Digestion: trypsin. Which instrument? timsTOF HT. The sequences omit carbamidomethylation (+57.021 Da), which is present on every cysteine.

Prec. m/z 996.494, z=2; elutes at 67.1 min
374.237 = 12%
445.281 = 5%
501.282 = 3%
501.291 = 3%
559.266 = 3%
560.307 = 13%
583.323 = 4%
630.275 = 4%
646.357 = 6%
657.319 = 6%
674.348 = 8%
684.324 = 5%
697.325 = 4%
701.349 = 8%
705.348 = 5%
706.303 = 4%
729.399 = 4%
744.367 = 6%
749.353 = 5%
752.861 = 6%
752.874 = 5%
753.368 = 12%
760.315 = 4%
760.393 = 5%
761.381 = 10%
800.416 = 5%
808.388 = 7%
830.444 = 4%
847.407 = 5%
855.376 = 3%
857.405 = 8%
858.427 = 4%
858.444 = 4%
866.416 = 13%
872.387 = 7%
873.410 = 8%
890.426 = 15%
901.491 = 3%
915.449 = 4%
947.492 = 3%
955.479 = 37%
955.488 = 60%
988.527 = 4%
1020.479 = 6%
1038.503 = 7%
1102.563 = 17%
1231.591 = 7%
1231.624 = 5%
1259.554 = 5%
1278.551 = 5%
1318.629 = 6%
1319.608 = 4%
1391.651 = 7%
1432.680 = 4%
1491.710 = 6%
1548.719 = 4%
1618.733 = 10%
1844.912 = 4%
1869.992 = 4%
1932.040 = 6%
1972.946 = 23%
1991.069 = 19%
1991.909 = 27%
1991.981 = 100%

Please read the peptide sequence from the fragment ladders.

Given a precursor m/z of 996.494 and a charge of 2+, the neutral mass equals 1990.973 Da.

The y series is read from the C-terminus and starts from water plus a proton (19.018):
y? 501.282: +482.264 = a gap that this step does not resolve
y? 729.399: +228.117 = a gap consistent with D + L/I, or E + V
y? 858.444: +129.045 = E
y? 955.488: +97.044 = P
y? 1102.563: +147.075 = F
y? 1231.591: +129.028 = E
y? 1318.629: +87.038 = S
y? 1432.680: +114.051 = N
y? 1618.733: +186.053 = a gap consistent with A + D, or E + G
y? 1844.912: +226.179 = possibly L/I + L/I
What is left from the last y ion to MH+: 147.07 = F

Series: b; read from: N-terminus; start: a proton (1.007):
b? 374.237: +373.230 = a gap that this step does not resolve
b? 445.281: +71.044 = A
b? 560.307: +115.026 = D
b? 674.348: +114.041 = N
b? 761.381: +87.033 = S
b? 890.426: +129.045 = E
b? 1491.710: +601.284 = a gap that this step does not resolve
From the final b ion to the full peptide (MH+, water subtracted): 482.26 = a gap that this step does not resolve

Together the steps give F[226.179 Da]ADNSEFPE[228.117 Da][482.264 Da], with each open stretch written as its mass.

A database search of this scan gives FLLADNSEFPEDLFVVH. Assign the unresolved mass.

LL weighs 226.168, for the gap of 226.179.
DL weighs 228.111, for the gap of 228.117.
FVVH weighs 482.264, for the gap of 482.264.
The peptide's calculated mass is 1990.968 Da.

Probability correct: 0.99
Assignments:
m/z 501.28: y4
m/z 729.40: y6
m/z 858.44: y7
m/z 955.49: y8
m/z 1102.56: y9
m/z 1231.59: y10
m/z 1318.63: y11
m/z 1432.68: y12
m/z 1618.73: y14
m/z 866.42: y15(2+)
m/z 1844.91: y16
m/z 374.24: b3
m/z 445.28: b4
m/z 560.31: b5
m/z 674.35: b6
m/z 761.38: b7
m/z 890.43: b8
m/z 1491.71: b13
m/z 857.41: y15-H2O(2+)
m/z 657.32: b6-NH3
m/z 744.37: b7-NH3
m/z 873.41: b8-NH3
m/z 1020.48: b9-NH3
m/z 646.36: a6
m/z 1991.98: p
m/z 701.35: internal PEDLFV